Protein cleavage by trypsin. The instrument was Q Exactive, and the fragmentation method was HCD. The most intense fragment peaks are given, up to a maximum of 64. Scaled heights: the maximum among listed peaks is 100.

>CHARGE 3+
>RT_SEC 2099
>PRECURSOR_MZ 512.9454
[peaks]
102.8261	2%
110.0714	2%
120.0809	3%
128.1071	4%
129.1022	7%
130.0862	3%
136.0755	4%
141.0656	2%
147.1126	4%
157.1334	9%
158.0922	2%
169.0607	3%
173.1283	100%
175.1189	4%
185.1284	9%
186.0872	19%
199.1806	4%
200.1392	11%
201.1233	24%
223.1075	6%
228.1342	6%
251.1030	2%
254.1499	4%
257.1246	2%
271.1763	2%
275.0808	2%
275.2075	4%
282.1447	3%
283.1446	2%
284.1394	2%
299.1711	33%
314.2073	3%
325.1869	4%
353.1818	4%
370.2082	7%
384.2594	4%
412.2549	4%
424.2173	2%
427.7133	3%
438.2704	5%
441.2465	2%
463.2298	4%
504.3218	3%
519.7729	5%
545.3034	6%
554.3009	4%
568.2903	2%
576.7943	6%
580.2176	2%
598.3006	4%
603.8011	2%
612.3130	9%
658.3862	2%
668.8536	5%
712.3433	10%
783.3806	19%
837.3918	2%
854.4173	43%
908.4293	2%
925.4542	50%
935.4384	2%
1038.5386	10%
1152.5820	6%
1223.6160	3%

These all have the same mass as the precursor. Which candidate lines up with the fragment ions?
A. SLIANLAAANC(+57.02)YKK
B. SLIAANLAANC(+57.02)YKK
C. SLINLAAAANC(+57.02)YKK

Selected: A, SLIANLAAANC(+57.02)YKK. Matched b and y ions by option: 19 for A, 15 for B and 15 for C.

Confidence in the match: confident
Assigned peaks:
147.1126,y1
275.2075,y2
438.2704,y3
598.3006,y4
712.3433,y5
783.3806,y6
854.4173,y7
427.7133,y7++
925.4542,y8
463.2298,y8++
1038.5386,y9
519.7729,y9++
1152.5820,y10
576.7943,y10++
1223.6160,y11
612.3130,y11++
668.8536,y12++
201.1233,b2
314.2073,b3
129.1022,y1-H2O
130.0862,y1-NH3
837.3918,y7-NH3
908.4293,y8-NH3
603.8011,y11-NH3++
173.1283,a2
157.1334,int. IA-CO
158.0922,int. AN-CO
185.1284,int. IA
186.0872,int. AN
200.1392,int. NL-CO
228.1342,int. NL
257.1246,int. AAN
275.0808,int. NC(+57.02)
299.1711,int. IAN
370.2082,int. ANLA
412.2549,int. LIAN
136.0755,Y immonium